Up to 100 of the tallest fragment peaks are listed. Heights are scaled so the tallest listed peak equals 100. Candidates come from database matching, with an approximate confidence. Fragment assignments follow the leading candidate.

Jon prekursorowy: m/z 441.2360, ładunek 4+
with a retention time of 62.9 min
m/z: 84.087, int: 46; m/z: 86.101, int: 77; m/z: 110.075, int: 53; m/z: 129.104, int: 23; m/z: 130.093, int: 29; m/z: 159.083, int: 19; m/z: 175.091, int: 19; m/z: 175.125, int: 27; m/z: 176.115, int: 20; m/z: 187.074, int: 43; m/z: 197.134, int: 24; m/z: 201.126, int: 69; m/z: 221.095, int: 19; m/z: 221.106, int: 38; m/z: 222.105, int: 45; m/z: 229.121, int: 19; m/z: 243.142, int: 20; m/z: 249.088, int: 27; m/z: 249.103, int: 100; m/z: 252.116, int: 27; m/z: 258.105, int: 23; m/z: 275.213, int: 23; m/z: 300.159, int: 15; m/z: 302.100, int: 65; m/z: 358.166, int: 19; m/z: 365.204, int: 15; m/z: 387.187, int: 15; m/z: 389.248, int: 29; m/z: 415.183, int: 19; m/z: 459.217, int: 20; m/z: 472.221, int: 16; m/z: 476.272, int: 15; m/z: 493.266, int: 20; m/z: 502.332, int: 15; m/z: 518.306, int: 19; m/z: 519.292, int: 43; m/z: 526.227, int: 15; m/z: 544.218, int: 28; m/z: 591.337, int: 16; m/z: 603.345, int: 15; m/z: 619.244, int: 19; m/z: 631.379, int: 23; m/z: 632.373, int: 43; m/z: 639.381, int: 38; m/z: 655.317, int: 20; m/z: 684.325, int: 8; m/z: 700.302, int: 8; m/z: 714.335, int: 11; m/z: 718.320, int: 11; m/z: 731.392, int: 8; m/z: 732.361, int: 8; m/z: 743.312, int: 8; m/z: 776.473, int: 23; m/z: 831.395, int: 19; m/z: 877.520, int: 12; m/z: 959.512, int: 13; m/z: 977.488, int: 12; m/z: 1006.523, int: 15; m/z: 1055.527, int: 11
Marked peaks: [(275.213, "y2 +KK"), (502.332, "y4 +NL"), (639.381, "y5 +H"), (187.074, "b2 +DA"), (302.100, "b3 +D"), (415.183, "b4 +I"), (544.218, "b5 +E"), (129.104, "y1-H2O"), (387.187, "a4")]
Best match: DADIEIVETHHNLKK
Confidence in the match: very strong, 98%
Modified residues: none
Chemical formula: C76H124N22O26
Share of listed intensity explained: 18%
Cleavages seen: 7 of 14
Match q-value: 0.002
From protein: 4-hydroxy-tetrahydrodipicolinate reductase (dapB, Q9ZLW6)
Protein positions: 138-152
Organism: Helicobacter pylori
Neutral mass: 1760.915 Da

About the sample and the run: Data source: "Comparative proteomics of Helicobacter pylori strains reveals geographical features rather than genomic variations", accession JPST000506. Digested with trypsin.